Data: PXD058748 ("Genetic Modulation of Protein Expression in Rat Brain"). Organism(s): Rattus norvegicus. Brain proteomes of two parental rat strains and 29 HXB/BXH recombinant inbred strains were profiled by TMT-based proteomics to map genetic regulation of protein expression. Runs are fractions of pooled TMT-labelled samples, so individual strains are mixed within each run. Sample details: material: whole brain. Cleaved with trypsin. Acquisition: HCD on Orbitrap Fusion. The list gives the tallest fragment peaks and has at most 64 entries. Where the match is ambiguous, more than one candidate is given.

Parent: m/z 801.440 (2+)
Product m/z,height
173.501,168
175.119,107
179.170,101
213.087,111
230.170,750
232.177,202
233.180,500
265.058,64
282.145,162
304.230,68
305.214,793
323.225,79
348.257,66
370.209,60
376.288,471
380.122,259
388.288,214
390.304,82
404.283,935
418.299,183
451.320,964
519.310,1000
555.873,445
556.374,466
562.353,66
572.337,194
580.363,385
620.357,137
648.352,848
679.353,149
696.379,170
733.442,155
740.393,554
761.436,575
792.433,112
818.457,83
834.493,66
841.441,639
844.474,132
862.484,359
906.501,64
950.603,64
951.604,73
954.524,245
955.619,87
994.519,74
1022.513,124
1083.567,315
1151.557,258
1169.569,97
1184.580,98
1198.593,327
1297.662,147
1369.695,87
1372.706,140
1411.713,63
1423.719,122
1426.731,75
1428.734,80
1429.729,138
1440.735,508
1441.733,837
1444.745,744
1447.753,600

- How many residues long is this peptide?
  8 residues.

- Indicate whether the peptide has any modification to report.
  Yes. To be listed: a TMTpro tag on the N-terminus, carbamidomethylation on C6 and a TMTpro tag on K8.

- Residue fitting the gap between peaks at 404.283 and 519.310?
  Measured gap 115.027 versus residue mass 115.027: a match to aspartate (D).

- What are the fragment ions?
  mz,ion
451.320,y1
580.363,y2
740.393,y3
841.441,y4
954.524,y5
1083.567,y6
1198.593,y7
404.283,b1
519.310,b2
648.352,b3
761.436,b4
862.484,b5
1022.513,b6
1151.557,b7
562.353,y2-H2O
844.474,b5-H2O
376.288,a1
620.357,a3
733.442,a4
834.493,a5
994.519,a6
792.433,parent-H2O^2
305.214,tag ion

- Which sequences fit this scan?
  1. [TMTpro]-VDELTC[Carbamidomethyl]EK[TMTpro] (confidence 0.99)

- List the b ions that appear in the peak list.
  b1, b2, b3, b4, b5, b6 and b7.

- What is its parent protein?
  C-Jun-amino-terminal kinase-interacting protein 4 (Spag9, A0A0G2K6E8), residues 442 to 449.

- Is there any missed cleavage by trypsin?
  Zero missed sites.

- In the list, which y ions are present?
  y1, y2, y3, y4, y5, y6 and y7.